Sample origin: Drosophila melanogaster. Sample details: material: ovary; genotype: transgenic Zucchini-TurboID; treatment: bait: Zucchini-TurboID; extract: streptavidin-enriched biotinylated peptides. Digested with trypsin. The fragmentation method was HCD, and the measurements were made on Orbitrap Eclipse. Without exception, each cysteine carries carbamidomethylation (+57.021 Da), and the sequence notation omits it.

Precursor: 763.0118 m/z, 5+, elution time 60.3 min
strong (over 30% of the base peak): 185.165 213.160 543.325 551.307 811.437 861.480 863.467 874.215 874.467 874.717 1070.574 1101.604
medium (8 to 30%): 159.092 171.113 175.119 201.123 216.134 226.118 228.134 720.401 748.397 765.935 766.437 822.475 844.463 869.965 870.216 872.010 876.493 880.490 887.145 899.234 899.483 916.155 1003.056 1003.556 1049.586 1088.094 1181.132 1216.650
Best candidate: unknown
Precursor neutral mass: 3810.023 Da